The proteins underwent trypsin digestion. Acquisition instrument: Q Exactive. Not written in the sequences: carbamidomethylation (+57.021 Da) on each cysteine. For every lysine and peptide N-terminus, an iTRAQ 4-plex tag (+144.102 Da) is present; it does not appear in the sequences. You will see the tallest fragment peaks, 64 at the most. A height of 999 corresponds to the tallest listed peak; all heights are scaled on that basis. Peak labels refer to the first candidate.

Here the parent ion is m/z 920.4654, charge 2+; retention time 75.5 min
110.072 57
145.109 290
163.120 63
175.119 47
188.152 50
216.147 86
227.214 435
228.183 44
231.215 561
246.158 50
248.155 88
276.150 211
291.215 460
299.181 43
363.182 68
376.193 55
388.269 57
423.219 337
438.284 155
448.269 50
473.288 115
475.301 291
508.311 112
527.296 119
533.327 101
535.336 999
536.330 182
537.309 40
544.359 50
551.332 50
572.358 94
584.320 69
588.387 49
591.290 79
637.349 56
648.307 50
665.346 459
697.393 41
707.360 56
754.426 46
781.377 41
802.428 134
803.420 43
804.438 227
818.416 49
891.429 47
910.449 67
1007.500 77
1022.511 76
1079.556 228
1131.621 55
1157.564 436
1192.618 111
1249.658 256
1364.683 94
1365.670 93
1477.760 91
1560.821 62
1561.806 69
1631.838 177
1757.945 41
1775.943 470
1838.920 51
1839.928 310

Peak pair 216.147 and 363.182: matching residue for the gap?
The spacing comes out at 147.035. That corresponds to methionine (M) with oxidation, residue mass 147.035.

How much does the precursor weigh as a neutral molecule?
With 1.00728 as the proton mass, (m/z − 1.00728) × 2 = 1838.916 Da.

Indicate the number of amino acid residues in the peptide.
The peptide has 15 residues.

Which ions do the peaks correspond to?
y1	175.119
y3	376.193
y6	781.377
y8	1022.511
y9	1079.556
y10	1192.618
y11	1249.658
y12	1364.683
y13	1477.760
b1	216.147
b2	363.182
b4	591.290
b5	648.307
b7	818.416
y7-H2O	891.429
b2-CH4SO	299.181
b4-CH4SO	527.296
b6-CH4SO	697.393
a1	188.152
a3	448.269
parent	1839.928
intact tag	145.109

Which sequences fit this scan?
AM(+15.99)LDGLGIQYIENSR 0.90

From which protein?
Histidine--tRNA ligase (hisS, Q5F9G8), residues 250 to 264.

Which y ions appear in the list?
y1, y3, y6, y8, y9, y10, y11, y12 and y13.

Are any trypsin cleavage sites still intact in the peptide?
Count: 0.